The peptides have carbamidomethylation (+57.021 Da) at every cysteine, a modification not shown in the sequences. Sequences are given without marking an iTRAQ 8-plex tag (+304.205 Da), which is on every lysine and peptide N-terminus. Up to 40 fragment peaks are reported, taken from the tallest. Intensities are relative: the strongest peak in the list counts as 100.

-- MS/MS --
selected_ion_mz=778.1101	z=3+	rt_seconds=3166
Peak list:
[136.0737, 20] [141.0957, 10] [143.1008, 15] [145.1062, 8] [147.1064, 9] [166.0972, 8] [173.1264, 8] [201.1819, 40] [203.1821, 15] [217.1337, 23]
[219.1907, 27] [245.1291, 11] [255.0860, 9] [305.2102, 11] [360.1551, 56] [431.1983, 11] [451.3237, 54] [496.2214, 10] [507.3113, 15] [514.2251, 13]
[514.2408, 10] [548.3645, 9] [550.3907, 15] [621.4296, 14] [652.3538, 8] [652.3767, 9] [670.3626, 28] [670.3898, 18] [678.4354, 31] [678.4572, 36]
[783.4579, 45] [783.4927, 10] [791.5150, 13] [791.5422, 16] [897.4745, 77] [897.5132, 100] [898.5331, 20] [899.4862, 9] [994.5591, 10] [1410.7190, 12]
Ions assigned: 451.3237 = y(1); 550.3907 = y(2); 621.4296 = y(3); 678.4354 = y(4); 791.5422 = y(5); 507.3113 = b(2); 670.3626 = b(3); 783.4579 = b(4); 897.5132 = b(5); 994.5591 = b(6); 652.3538 = b(3)-H2O; 1410.7190 = b(10)-H2O; 217.1337 = internal PF-CO; 245.1291 = internal PF; 360.1551 = internal PFD; 431.1983 = internal PFDA; 136.0737 = imm Y
Best match: TTYLNPFDATLLGAVK
P(correct): 0.99
Modified residues: only the fixed ones
Calculated monoisotopic mass: 2331.3300 Da
Precursor mass error: -9.2 ppm
Share of listed intensity explained: 54%
Stretches of unproven order: T1-T2, F7-L11

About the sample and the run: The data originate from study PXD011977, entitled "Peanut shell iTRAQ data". The sample derives from Arachis hypogaea. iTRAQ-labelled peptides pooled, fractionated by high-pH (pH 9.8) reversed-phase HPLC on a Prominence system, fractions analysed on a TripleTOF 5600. Sample details: run type: fraction series; material: shell; extract: high-pH reversed-phase peptide fraction; itraq channels: mixed treatment conditions. The protease here was trypsin. Instrument | TripleTOF 5600.